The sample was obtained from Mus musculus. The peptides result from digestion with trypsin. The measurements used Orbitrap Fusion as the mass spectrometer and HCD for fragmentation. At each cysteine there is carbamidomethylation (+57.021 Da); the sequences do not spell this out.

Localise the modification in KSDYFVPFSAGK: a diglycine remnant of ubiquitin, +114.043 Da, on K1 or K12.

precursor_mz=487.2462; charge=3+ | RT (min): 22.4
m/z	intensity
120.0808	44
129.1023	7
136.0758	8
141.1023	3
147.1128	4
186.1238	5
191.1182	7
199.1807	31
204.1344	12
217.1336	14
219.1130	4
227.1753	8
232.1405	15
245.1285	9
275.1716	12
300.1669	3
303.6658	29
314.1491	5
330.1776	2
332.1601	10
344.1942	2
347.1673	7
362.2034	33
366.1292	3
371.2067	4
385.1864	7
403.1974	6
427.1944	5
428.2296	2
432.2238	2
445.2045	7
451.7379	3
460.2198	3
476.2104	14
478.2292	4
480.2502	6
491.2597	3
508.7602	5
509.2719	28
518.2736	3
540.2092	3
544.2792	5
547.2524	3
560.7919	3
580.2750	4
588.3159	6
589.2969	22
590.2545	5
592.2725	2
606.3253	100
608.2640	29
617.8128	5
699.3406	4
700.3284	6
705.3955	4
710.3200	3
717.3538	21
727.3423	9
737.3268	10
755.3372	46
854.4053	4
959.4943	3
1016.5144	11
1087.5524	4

When tested against y4+ at 362.2034, y6+ at 606.3253 and b5+ at 755.3372, the placement at K1 holds and the placement at K12 does not. It sits on K1: K[GG]SDYFVPFSAGK.

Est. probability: 99%
Assignments:
120.0808 imm F
129.1023 y1-H2O+
136.0758 imm Y
147.1128 y1+
186.1238 y2-H2O+
204.1344 y2+
217.1336 int PF-CO
245.1285 int PF
275.1716 y3+
303.6658 y6++
314.1491 int PFS-H2O
330.1776 b2+
332.1601 int PFS
344.1942 y4-H2O+
362.2034 y4+
366.1292 int SDY
403.1974 int PFSA
427.1944 b3-H2O+
445.2045 b3+
460.2198 int PFSAG
491.2597 y5-H2O+
509.2719 y5+
580.2750 a4+
588.3159 y6-H2O+
589.2969 y6-NH3+
590.2545 b4-H2O+
606.3253 y6+
608.2640 b4+
705.3955 y7+
727.3423 a5+
737.3268 b5-H2O+
755.3372 b5+
854.4053 b6+